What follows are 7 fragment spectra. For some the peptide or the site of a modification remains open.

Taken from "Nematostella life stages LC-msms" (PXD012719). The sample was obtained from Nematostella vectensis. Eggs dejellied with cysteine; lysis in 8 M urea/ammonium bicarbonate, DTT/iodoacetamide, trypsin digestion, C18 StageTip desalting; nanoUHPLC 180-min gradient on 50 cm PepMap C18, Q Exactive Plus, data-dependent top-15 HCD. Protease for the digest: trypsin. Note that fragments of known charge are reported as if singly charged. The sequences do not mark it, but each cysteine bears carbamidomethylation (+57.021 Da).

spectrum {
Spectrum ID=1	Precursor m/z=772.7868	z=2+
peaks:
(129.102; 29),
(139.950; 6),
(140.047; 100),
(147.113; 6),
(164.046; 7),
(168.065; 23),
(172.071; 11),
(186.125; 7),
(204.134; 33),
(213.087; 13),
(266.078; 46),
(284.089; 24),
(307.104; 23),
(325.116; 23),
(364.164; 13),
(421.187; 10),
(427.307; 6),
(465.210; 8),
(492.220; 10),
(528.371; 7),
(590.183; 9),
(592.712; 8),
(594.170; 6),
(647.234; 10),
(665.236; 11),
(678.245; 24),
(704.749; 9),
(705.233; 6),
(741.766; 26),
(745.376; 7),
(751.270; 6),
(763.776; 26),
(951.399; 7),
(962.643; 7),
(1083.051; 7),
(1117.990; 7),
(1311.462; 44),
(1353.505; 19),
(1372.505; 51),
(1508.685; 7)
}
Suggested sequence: no reliable match
Measured neutral mass: 1543.559 Da

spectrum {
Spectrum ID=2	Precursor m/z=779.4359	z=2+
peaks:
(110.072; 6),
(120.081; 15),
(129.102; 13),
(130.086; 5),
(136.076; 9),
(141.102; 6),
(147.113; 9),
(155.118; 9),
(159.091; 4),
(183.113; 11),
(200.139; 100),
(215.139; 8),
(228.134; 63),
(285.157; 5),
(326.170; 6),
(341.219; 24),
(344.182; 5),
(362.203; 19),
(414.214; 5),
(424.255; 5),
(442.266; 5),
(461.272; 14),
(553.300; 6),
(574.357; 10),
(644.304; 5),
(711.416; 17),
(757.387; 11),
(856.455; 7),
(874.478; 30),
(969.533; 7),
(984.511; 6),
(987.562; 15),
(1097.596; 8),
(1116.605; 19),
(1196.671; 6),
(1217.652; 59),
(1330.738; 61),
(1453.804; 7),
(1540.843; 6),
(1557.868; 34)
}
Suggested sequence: unknown
Measured neutral mass: 1556.857 Da

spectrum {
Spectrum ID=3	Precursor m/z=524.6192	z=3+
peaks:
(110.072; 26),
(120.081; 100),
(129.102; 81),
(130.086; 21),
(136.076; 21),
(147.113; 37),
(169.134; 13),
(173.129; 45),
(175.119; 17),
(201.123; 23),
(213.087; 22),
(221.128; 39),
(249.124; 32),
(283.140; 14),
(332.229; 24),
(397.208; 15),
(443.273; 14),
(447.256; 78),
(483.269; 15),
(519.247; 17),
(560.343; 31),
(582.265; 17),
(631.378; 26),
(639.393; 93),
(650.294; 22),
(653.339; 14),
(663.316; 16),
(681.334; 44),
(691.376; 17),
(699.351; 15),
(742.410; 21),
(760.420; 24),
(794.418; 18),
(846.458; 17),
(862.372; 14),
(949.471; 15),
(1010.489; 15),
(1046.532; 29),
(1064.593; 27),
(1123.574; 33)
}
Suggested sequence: not identified
Measured neutral mass: 1570.836 Da

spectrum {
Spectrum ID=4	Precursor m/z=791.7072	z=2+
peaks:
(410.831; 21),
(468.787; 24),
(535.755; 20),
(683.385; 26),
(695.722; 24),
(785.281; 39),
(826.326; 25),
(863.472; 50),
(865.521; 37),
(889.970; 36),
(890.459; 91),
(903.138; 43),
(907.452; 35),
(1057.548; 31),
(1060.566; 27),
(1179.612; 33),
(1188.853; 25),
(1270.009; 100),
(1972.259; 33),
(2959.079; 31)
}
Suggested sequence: unidentified
Measured neutral mass: 1581.400 Da

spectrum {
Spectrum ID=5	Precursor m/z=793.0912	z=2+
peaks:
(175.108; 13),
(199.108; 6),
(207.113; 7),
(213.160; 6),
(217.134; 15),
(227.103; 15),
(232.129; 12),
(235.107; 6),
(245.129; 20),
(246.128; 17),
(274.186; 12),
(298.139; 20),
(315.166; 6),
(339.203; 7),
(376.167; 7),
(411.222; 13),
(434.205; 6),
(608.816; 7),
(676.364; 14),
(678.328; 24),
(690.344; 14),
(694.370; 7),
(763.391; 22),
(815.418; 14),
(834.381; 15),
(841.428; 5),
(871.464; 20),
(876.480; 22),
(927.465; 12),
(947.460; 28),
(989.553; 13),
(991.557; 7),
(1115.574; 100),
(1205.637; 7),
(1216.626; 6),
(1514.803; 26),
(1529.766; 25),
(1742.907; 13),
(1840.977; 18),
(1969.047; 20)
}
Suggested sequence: no confident match
Measured neutral mass: 1584.168 Da

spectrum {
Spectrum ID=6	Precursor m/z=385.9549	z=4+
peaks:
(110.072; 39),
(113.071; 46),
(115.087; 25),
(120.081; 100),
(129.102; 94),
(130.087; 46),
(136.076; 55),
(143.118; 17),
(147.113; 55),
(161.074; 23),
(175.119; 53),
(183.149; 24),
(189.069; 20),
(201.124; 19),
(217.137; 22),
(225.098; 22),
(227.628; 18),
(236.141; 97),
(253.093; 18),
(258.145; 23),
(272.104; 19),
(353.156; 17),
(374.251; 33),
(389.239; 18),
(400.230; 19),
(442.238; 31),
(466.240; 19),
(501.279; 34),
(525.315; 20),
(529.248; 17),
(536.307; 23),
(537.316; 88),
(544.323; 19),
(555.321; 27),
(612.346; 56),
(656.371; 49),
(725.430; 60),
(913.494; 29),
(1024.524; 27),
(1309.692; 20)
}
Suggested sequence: CKPIEGMLSHQLK
Confidence: 0.90
Modifications: only the fixed ones
Precursor error: +0.2 ppm
Matched intensity: 33%
Backbone bonds with an ion: 5 of 12
Taxon: Nematostella vectensis
Measured neutral mass: 1539.790 Da
Annotated peaks: immonium H at 110.072 | y1-H2O+ at 129.102 | y1-NH3+ at 130.087 | y1+ at 147.113 | b2-NH3+ at 272.104 | internal SHQ at 353.156 | internal LSHQ at 466.240 | y4+ at 525.315 | y5+ at 612.346 | y6+ at 725.430 | y8+ at 913.494 | y9-H2O+ at 1024.524

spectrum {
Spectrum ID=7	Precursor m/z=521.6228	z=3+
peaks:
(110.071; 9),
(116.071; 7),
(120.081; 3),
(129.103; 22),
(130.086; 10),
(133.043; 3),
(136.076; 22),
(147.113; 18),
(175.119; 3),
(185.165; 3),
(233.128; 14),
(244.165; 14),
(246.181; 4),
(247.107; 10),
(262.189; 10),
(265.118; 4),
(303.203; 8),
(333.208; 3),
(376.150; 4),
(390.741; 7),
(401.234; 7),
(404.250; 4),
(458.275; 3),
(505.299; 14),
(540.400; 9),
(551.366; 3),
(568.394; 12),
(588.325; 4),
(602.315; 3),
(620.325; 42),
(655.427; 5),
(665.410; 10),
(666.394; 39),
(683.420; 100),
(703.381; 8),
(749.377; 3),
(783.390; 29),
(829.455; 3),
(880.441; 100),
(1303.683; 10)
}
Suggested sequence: KRLGLDPYDTTGVK
Confidence: 0.99
Modifications: none
Precursor error: +0.1 ppm
Matched intensity: 80%
Backbone bonds with an ion: 9 of 13
Taxon: Nematostella vectensis
Measured neutral mass: 1561.847 Da
Annotated peaks: y1-H2O+ at 129.103 | y1-NH3+ at 130.086 | immonium Y at 136.076 | y1+ at 147.113 | y2+ at 246.181 | y3+ at 303.203 | b6-H2O++ at 333.208 | internal DPY at 376.150 | b7++ at 390.741 | y4+ at 404.250 | y5+ at 505.299 | a5+ at 540.400 | b5-NH3+ at 551.366 | b5+ at 568.394 | y6-H2O+ at 602.315 | y6+ at 620.325 | a6+ at 655.427 | b6-H2O+ at 665.410 | b6-NH3+ at 666.394 | b6+ at 683.420 | y7+ at 783.390 | y8+ at 880.441